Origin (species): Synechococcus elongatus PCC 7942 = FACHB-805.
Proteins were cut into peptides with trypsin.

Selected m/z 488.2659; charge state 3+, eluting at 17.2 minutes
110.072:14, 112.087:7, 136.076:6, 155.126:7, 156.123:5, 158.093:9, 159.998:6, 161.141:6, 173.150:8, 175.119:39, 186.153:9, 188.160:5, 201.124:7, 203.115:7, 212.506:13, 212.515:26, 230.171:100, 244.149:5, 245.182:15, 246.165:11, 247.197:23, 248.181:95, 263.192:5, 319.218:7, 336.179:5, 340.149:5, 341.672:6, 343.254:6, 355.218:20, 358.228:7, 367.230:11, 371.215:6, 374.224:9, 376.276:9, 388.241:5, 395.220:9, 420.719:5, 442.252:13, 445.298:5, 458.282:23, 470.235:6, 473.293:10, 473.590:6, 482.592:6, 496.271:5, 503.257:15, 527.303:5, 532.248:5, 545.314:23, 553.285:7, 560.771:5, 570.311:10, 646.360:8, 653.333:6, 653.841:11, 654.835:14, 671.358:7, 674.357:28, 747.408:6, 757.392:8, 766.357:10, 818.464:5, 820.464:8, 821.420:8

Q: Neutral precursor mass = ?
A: With 1.00728 as the proton mass, (m/z − 1.00728) × 3 = 1461.776 Da.

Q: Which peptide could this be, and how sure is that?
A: (tmt)-LDSETTQAGRR
P(correct): 99%

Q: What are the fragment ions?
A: 175.119 (y1); 388.241 (y3); 395.220 (y7 2+); 503.257 (y9 2+); 560.771 (y10 2+); 343.254 (b1); 458.282 (b2); 545.314 (b3); 674.357 (b4); 158.093 (y1-NH3); 371.215 (y3-NH3); 442.252 (y4-NH3); 570.311 (y5-NH3); 671.358 (y6-NH3); 527.303 (b3-H2O); 757.392 (b5-H2O); 646.360 (a4); 482.592 (precursor-NH3 3+); 112.087 (immonium R-NH3); 230.171 (cleaved tag)

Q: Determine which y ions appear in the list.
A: y1, y3, y7, y9 and y10.

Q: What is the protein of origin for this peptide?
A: Uncharacterized protein (Synpcc7942_1773, Q31MB6), residues 31 to 41.